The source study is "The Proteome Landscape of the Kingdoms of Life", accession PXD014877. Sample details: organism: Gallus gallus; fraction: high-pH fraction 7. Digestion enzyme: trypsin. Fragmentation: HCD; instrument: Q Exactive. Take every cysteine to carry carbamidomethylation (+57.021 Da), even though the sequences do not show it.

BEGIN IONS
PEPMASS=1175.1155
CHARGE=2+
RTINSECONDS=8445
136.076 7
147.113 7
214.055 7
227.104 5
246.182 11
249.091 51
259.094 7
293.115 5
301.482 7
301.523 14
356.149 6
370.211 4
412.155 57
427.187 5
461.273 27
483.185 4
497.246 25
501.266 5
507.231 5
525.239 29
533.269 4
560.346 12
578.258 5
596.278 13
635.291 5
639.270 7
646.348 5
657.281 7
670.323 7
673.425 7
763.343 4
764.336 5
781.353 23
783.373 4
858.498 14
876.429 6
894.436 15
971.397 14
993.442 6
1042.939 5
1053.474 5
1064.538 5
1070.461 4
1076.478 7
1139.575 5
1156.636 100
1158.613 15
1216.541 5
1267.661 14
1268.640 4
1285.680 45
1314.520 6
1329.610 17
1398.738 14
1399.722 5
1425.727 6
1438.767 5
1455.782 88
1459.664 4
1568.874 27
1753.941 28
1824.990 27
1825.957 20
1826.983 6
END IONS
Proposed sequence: TM(+15.99)YIAGQIGIEPSNGQLVSGGIK [fairly high]
Mass error: +5.0 ppm | Matched intensity: 73% | Bond coverage: 13 of 22 | Observed mass: 2348.216 Da | Order not shown by the fragments: T1-M2, G6-Q7, G9-I10, P12-N14, G15-Q16, S19-I22
Peak assignments: immonium Y (136.076), y1 (147.113), internal EP (227.104), b2 (249.091), internal IAGQ (370.211), b3 (412.155), y5 (461.273), a4 (497.246), b4-18 (507.231), b4 (525.239), y6 (560.346), b5-18 (578.258), b5 (596.278), b6-18 (635.291), y7 (673.425), b7-18 (763.343), b7-17 (764.336), b7 (781.353), y9 (858.498), b8-18 (876.429), b8 (894.436), b10 (1064.538), y12 (1156.636), y13-18 (1267.661), y13-17 (1268.640), y13 (1285.680), y15-17 (1438.767), y15 (1455.782), y16 (1568.874), y18 (1753.941), y19 (1824.990)